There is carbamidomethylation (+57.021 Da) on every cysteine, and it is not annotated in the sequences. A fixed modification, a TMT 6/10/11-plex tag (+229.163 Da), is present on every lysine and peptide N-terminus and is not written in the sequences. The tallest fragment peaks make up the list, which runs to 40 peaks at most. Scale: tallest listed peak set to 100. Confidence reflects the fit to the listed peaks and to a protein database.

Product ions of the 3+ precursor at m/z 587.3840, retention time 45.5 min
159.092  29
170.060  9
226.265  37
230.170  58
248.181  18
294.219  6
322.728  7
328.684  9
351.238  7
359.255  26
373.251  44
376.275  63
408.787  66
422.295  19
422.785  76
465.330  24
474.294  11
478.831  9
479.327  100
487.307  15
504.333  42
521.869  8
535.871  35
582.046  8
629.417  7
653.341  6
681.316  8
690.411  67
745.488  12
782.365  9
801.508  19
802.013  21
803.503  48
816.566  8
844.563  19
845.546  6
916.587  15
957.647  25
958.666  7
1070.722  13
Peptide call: KGTVLIWQK
Certainty: 99%
Also possible: none close
Modifications: only the fixed ones
Cleavages seen: 8 of 8
Source protein: Probable tRNA(His) guanylyltransferase (THG1L, Q9NWX6)
Annotation: 479.327 is b5^2; 422.785 is b4^2; 690.411 is y3; 376.275 is y1; 230.170 is whole tag; 803.503 is y4; 373.251 is b3^2; 504.333 is y2; 535.871 is b6^2; 159.092 is imm. W; 957.647 is b5; 844.563 is b4; 487.307 is y2-17; 916.587 is y5; 1070.722 is b6; 816.566 is a4; 322.728 is b2^2; 294.219 is b1^2

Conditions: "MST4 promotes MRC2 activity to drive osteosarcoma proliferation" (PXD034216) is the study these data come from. The sample analysed here came from Homo sapiens. Experimental condition: strain: SaOS-2; material: osteosarcoma cells; tmt mix: MST4 overexpression and empty vector control, three replicates each. Proteins were cut into peptides with trypsin. Instrument: Orbitrap Fusion (fragmentation by HCD).